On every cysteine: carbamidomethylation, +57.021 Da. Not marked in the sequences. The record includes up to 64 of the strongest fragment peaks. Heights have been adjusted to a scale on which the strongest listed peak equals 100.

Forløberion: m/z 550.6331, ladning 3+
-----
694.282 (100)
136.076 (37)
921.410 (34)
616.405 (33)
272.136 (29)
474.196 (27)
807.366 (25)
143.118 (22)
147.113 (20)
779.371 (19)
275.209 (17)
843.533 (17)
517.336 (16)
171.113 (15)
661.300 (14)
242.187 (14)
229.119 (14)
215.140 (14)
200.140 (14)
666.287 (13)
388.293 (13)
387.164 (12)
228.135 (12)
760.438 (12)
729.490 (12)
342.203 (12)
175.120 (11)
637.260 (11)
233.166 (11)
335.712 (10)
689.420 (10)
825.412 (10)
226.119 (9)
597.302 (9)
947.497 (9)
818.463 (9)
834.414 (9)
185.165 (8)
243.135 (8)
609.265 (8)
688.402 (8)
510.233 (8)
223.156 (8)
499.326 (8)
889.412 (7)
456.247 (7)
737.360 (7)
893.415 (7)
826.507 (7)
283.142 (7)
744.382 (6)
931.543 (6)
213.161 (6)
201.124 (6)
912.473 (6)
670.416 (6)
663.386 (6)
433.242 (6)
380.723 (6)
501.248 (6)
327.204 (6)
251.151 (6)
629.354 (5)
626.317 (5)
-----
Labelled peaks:
imm. Y 136.08
internal GL-CO 143.12
y1 147.11
internal GL 171.11
internal IV-CO 185.17
internal LN-CO 200.14
internal VE-CO 201.12
internal IV 213.16
internal EL-CO 215.14
internal LN 228.14
internal VE 229.12
internal LK 242.19
internal EL 243.14
b2 272.14
y2 275.21
internal NIV 327.20
internal IVE 342.20
b3 387.16
y3 388.29
internal NIVE 456.25
b4 474.20
y4-H2O 499.33
y4 517.34
a5 609.27
y5 616.41
b5 637.26
a6 666.29
b6 694.28
y6 729.49
a7 779.37
b7 807.37
y7-NH3 826.51
y7 843.53
a8 893.42
b8 921.41
Peptide candidates:
- RN[Deamidated]DSYGLNIVELKK (0.99)
Chemical formula: C72H120N20O24
Theoretical neutral mass: 1648.8784 Da
Share of listed intensity explained: 73%
Protein: Cytidylyltransferase (spsF, D5RFG0)
Species: Fusobacterium nucleatum
Order taken from the database: R1-N2

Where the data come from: In terms of species, the sample is from Fusobacterium nucleatum subsp. nucleatum ATCC 23726. The sample: strain: ATCC 23726; material: cells; genome: NZ_CP028109.1. Proteolysis: trypsin. The fragmentation method was HCD, and the measurements were made on Orbitrap Fusion.